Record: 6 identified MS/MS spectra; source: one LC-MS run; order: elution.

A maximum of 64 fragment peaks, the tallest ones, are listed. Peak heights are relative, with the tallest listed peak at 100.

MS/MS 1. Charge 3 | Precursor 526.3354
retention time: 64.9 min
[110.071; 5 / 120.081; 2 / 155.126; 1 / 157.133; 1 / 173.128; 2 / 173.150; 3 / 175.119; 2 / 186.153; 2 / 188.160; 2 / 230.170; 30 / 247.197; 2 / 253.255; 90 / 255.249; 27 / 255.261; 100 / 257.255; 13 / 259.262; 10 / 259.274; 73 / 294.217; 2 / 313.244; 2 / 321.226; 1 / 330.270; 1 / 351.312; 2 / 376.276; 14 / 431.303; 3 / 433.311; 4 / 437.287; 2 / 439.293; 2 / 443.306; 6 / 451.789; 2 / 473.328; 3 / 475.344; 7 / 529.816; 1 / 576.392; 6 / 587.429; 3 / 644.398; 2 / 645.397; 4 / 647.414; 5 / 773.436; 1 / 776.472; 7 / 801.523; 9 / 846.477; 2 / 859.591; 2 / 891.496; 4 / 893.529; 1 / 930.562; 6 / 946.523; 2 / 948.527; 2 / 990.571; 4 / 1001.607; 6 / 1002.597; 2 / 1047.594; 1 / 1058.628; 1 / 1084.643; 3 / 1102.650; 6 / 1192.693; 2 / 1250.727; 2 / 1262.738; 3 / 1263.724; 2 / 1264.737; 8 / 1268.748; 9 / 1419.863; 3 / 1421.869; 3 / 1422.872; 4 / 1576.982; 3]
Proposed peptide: (tmt)-K(tmt)VDEATVK(tmt)
P(correct): 0.90
Next best: -
Interpreted peaks: 230.170 intact tag, 294.217 b1++, 376.276 y1, 475.344 y2, 576.392 y3, 587.429 b1, 776.472 y5, 801.523 b3, 891.496 y6, 930.562 b4, 990.571 y7, 1001.607 b5, 1084.643 b6-H2O, 1102.650 b6, 1576.982 p

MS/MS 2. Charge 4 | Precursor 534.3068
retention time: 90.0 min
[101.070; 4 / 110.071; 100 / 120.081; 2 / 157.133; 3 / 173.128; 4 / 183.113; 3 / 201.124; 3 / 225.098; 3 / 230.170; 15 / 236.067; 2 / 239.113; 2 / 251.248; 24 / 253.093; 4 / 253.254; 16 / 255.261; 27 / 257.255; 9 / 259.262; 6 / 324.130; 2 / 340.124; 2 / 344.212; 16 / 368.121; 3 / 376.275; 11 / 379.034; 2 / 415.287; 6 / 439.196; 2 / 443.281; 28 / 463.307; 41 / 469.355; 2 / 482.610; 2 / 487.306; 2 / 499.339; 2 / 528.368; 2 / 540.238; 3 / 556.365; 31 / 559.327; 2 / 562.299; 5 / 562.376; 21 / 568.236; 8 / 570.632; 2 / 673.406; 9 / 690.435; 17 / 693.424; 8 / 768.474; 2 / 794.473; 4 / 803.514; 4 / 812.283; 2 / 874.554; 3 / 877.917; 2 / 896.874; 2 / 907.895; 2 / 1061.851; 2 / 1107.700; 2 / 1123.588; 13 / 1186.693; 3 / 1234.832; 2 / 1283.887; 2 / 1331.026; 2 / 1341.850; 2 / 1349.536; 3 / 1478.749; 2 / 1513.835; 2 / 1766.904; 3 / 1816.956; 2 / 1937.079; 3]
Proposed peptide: (tmt)-NVLHTVDDHAIQVSK(tmt)
P(correct): 0.99
Next best: -
Interpreted peaks: 101.070 immonium Q, 110.071 immonium H, 173.128 internal-TV-CO, 183.113 internal-TV-H2O, 201.124 internal-TV, 225.098 internal-DH-CO, 230.170 intact tag, 239.113 internal-HT, 253.093 internal-DH, 324.130 internal-DHA, 344.212 b1, 368.121 internal-DDH, 376.275 y1, 415.287 a2, 443.281 b2, 463.307 y2, 528.368 a3, 556.365 b3, 562.299 b8++, 562.376 y3, 673.406 y4-NH3, 690.435 y4, 693.424 b4, 794.473 b5, 803.514 y5, 874.554 y6, 1123.588 b8

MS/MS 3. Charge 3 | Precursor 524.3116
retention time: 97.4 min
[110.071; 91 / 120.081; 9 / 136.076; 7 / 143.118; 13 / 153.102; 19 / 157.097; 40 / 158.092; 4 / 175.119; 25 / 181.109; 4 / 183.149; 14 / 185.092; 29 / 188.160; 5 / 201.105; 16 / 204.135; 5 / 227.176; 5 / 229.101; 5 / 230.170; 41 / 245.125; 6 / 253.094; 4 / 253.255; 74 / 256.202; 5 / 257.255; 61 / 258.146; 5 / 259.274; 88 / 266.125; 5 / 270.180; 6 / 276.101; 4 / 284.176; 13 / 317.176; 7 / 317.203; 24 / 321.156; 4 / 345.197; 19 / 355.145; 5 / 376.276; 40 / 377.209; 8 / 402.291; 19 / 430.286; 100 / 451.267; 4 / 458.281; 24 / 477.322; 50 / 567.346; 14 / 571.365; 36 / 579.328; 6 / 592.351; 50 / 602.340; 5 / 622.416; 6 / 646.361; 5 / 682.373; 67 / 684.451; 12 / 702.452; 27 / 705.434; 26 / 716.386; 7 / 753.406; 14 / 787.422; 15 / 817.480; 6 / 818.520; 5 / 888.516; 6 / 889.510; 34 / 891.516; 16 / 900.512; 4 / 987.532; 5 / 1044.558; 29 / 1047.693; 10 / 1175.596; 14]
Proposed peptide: (tmt)-SLHDALLDTK(tmt)
P(correct): 0.99
Next best: -
Interpreted peaks: 110.071 immonium H, 230.170 intact tag, 284.176 b3++, 317.203 b1, 376.276 y1, 377.209 b5++, 402.291 a2, 430.286 b2, 477.322 y2, 567.346 b3, 592.351 y3, 682.373 b4, 705.434 y4, 753.406 b5, 818.520 y5

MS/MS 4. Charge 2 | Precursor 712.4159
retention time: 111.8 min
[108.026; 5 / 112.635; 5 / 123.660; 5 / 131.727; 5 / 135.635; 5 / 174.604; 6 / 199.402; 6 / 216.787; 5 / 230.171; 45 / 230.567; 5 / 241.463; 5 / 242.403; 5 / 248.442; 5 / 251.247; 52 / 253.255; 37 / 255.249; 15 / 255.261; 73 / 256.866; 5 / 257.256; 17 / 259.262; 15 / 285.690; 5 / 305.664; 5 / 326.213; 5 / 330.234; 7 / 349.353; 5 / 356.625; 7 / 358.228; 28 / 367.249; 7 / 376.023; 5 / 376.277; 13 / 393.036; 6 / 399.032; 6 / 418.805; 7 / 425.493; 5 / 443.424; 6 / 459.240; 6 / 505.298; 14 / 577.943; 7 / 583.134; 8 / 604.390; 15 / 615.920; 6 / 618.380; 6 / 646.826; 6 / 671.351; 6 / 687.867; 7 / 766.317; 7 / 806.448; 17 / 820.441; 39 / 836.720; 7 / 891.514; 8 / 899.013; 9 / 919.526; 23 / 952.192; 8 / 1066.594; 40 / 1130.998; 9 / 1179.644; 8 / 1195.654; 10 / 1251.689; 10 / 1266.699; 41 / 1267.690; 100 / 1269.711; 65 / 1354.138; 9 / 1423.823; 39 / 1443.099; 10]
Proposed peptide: (tmt)-QFLSDVEK(tmt)
P(correct): 0.98
Next best: -
Interpreted peaks: 230.171 intact tag, 330.234 a1, 358.228 b1, 376.277 y1, 505.298 b2, 604.390 y3, 618.380 b3, 806.448 y5, 820.441 b5, 1066.594 y7, 1423.823 p

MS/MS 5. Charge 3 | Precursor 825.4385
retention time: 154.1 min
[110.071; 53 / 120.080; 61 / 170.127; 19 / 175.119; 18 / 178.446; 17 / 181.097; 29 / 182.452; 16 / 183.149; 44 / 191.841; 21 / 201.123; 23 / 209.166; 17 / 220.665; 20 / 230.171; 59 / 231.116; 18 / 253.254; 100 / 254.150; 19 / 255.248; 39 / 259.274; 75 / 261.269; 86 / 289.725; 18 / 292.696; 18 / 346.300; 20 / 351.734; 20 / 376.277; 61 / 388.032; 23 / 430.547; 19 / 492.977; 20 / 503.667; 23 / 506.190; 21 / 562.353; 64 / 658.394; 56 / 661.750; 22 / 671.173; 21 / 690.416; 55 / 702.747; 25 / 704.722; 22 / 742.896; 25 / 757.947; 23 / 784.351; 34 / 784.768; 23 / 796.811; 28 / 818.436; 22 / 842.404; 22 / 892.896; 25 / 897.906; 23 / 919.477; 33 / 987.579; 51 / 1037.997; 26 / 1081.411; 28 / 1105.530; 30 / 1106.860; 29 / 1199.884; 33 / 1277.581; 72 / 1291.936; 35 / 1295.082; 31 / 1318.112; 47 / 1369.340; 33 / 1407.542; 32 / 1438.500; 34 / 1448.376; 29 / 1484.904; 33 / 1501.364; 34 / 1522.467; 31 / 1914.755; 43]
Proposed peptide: (tmt)-VSLEC(cam)TGEGDPIPTVQWK(tmt)
P(correct): 0.99
Next best: -
Interpreted peaks: 230.171 intact tag, 376.277 y1, 562.353 y2, 658.394 b4, 690.416 y3, 818.436 b5, 919.477 b6, 987.579 y6, 1105.530 b8, 1277.581 b10

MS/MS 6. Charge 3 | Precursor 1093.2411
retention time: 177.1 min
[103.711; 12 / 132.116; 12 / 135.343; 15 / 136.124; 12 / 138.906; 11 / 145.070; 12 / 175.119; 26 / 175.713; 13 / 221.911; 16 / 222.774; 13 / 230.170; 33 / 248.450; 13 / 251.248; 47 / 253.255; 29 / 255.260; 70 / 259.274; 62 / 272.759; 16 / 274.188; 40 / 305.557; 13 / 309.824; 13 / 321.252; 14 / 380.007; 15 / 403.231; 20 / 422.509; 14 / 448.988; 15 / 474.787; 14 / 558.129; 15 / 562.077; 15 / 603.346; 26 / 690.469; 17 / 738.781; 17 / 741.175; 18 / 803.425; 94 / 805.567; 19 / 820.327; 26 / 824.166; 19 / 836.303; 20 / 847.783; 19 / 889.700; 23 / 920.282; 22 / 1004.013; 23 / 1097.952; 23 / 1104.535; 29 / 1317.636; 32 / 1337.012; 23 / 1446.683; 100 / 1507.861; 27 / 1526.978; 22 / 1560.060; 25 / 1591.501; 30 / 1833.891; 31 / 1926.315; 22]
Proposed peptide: (tmt)-IK(tmt)DLNSQADQFIEGGVWDAESLEVR
P(correct): 0.90
Next best: -
Interpreted peaks: 175.119 y1, 230.170 intact tag, 274.188 y2, 403.231 y3, 603.346 y5, 803.425 y7, 1104.535 y9, 1317.636 y12, 1446.683 y13

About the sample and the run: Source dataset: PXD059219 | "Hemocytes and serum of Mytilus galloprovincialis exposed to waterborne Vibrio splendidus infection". Taxon: Mytilus galloprovincialis. Sample conditions: run type: fraction series; material: hemocytes; tmt mix: 5 control and 5 Vibrio splendidus infected pools; fraction: high pH fraction 5. Digestion: trypsin. The spectra were recorded on LTQ Orbitrap Elite.